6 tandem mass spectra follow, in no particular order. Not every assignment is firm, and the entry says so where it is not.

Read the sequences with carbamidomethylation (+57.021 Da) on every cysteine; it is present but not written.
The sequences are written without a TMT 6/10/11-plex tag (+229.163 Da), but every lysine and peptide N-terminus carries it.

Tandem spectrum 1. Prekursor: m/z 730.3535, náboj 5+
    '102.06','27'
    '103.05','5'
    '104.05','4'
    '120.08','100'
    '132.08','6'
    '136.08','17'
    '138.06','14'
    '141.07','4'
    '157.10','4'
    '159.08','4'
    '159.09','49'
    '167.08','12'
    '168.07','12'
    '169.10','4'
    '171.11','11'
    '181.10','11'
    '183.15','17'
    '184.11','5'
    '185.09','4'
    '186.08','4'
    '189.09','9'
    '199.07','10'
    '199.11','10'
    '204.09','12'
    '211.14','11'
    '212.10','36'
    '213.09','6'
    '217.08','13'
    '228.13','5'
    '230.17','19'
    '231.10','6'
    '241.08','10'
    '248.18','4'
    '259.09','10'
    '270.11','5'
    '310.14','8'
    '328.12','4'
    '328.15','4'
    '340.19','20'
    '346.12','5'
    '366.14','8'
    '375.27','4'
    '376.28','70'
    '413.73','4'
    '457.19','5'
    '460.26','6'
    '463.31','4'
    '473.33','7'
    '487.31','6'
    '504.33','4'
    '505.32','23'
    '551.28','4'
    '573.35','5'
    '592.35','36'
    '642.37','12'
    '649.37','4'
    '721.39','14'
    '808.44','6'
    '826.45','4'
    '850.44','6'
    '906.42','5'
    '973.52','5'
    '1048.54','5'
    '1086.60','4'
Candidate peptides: none found

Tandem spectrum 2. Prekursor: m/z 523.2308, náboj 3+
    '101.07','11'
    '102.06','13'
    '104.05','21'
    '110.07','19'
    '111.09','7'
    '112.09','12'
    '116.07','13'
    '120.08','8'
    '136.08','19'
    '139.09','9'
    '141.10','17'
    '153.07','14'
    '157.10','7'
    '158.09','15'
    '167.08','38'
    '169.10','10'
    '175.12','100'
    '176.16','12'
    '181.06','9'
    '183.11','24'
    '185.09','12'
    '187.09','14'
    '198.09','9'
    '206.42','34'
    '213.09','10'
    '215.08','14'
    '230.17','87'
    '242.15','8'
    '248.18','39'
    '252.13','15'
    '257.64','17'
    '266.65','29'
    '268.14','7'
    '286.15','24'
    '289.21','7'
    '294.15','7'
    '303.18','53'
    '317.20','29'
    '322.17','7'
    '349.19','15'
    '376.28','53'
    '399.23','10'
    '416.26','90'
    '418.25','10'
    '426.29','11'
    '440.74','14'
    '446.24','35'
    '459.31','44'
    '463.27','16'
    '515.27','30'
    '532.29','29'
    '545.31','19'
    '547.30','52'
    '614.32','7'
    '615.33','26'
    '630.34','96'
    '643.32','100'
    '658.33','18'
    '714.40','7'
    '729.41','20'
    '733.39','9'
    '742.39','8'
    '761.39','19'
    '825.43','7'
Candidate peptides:
1. SES(ph)QVT(ph)MLQR | 99%
Peak labels:
    '101.07','11' <immonium Q>
    '102.06','13' <immonium E>
    '104.05','21' <immonium M>
    '110.07','19' <?>
    '111.09','7' <?>
    '112.09','12' <immonium R-NH3>
    '116.07','13' <?>
    '120.08','8' <?>
    '136.08','19' <?>
    '139.09','9' <?>
    '141.10','17' <?>
    '153.07','14' <?>
    '157.10','7' <?>
    '158.09','15' <y1-NH3>
    '167.08','38' <?>
    '169.10','10' <?>
    '175.12','100' <y1>
    '176.16','12' <?>
    '181.06','9' <?>
    '183.11','24' <?>
    '185.09','12' <?>
    '187.09','14' <?>
    '198.09','9' <?>
    '206.42','34' <?>
    '213.09','10' <?>
    '215.08','14' <?>
    '230.17','87' <intact tag>
    '242.15','8' <int(LQ)>
    '248.18','39' <?>
    '252.13','15' <?>
    '257.64','17' <?>
    '266.65','29' <?>
    '268.14','7' <?>
    '286.15','24' <y2-NH3>
    '289.21','7' <a1>
    '294.15','7' <?>
    '303.18','53' <y2>
    '317.20','29' <b1>
    '322.17','7' <?>
    '349.19','15' <?>
    '376.28','53' <?>
    '399.23','10' <y3-NH3>
    '416.26','90' <y3>
    '418.25','10' <a2>
    '426.29','11' <?>
    '440.74','14' <?>
    '446.24','35' <b2>
    '459.31','44' <?>
    '463.27','16' <?>
    '515.27','30' <b3-H3PO4>
    '532.29','29' <?>
    '545.31','19' <?>
    '547.30','52' <y4>
    '614.32','7' <?>
    '615.33','26' <?>
    '630.34','96' <y5-H3PO4>
    '643.32','100' <b4-H3PO4>
    '658.33','18' <?>
    '714.40','7' <?>
    '729.41','20' <y6-H3PO4>
    '733.39','9' <?>
    '742.39','8' <b5-H3PO4>
    '761.39','19' <?>
    '825.43','7' <?>

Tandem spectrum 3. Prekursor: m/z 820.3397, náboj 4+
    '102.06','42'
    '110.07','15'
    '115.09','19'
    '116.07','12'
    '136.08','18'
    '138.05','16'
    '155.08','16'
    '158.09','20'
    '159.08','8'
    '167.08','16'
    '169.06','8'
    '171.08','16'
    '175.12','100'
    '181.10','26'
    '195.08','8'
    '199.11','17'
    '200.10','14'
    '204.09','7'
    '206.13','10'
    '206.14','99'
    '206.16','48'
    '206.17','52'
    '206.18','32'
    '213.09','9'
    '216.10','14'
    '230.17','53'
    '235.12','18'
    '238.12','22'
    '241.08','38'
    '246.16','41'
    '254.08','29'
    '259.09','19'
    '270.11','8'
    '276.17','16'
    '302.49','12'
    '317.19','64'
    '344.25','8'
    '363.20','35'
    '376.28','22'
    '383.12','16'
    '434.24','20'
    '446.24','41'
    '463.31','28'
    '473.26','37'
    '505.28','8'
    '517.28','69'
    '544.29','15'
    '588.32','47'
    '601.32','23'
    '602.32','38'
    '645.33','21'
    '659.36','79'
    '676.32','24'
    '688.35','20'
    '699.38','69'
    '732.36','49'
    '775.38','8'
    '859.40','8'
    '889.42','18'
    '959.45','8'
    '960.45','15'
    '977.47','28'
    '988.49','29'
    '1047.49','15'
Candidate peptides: unidentified

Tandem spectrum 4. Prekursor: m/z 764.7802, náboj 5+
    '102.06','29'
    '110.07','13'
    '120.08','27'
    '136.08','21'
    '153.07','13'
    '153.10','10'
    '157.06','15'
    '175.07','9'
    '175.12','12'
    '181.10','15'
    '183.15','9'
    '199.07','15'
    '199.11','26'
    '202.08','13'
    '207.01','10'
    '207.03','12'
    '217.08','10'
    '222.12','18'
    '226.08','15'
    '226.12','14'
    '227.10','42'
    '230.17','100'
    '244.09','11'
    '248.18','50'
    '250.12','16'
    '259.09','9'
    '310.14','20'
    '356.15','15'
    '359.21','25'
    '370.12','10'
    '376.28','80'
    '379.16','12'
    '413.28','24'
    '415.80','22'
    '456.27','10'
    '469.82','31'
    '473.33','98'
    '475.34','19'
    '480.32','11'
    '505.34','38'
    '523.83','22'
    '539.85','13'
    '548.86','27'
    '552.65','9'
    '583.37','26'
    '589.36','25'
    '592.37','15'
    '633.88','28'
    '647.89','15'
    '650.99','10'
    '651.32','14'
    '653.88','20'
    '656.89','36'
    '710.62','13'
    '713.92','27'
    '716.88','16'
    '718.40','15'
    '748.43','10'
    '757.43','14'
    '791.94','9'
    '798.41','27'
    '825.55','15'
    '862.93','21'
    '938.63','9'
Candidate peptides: unidentified

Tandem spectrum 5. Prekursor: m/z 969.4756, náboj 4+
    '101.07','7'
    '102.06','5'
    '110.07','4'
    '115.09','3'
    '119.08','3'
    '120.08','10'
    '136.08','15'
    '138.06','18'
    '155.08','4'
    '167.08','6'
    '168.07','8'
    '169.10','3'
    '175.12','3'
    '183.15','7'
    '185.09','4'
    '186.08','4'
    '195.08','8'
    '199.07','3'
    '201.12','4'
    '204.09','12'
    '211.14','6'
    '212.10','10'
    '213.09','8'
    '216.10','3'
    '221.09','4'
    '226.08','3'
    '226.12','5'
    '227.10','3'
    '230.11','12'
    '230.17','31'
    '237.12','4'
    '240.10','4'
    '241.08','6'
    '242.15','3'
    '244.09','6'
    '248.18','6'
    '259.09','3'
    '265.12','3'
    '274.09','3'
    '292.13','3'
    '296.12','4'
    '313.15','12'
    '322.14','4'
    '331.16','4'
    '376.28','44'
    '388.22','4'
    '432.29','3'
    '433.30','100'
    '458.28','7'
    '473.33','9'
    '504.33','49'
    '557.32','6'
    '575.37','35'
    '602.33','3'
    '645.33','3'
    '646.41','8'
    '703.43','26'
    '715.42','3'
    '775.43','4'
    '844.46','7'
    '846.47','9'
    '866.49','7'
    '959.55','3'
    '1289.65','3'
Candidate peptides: no reliable match

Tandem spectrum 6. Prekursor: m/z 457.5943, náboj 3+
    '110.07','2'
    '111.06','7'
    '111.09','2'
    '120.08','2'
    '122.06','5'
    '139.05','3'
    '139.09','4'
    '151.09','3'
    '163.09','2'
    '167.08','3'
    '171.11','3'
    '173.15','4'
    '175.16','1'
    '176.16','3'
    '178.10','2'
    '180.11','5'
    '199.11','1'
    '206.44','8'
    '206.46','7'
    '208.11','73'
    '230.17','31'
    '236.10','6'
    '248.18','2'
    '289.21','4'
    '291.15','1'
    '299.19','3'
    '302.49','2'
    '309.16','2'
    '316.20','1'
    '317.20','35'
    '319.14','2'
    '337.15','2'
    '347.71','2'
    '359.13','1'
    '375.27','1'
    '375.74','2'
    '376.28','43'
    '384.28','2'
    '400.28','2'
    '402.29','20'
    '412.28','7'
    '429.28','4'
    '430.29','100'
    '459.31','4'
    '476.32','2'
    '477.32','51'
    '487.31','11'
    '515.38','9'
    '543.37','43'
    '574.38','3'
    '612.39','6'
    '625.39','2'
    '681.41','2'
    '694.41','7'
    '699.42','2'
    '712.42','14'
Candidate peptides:
1. SLLSS(ph)PTK | 75%
2. SLLS(ph)SPTK | 25%
Positional isomers that this scan does not fully resolve.
Peak labels under the best match:
    '110.07','2' <?>
    '111.06','7' <?>
    '111.09','2' <?>
    '120.08','2' <?>
    '122.06','5' <?>
    '139.05','3' <?>
    '139.09','4' <?>
    '151.09','3' <?>
    '163.09','2' <?>
    '167.08','3' <?>
    '171.11','3' <int(PT-CO)>
    '173.15','4' <?>
    '175.16','1' <?>
    '176.16','3' <?>
    '178.10','2' <?>
    '180.11','5' <?>
    '199.11','1' <int(PT)>
    '206.44','8' <?>
    '206.46','7' <?>
    '208.11','73' <?>
    '230.17','31' <intact tag>
    '236.10','6' <?>
    '248.18','2' <?>
    '289.21','4' <a1>
    '291.15','1' <?>
    '299.19','3' <?>
    '302.49','2' <?>
    '309.16','2' <?>
    '316.20','1' <?>
    '317.20','35' <b1>
    '319.14','2' <?>
    '337.15','2' <?>
    '347.71','2' <?>
    '359.13','1' <?>
    '375.27','1' <?>
    '375.74','2' <?>
    '376.28','43' <y1>
    '384.28','2' <?>
    '400.28','2' <?>
    '402.29','20' <a2>
    '412.28','7' <b2-H2O>
    '429.28','4' <?>
    '430.29','100' <b2>
    '459.31','4' <y2-H2O>
    '476.32','2' <?>
    '477.32','51' <y2>
    '487.31','11' <?>
    '515.38','9' <a3>
    '543.37','43' <b3>
    '574.38','3' <y3>
    '612.39','6' <b4-H2O>
    '625.39','2' <?>
    '681.41','2' <?>
    '694.41','7' <?>
    '699.42','2' <b5-H3PO4>
    '712.42','14' <?>

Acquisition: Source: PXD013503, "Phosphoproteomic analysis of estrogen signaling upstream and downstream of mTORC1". organism=Homo sapiens. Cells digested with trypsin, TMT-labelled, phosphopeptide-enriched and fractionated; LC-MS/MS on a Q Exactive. Note that the instrument was Q Exactive.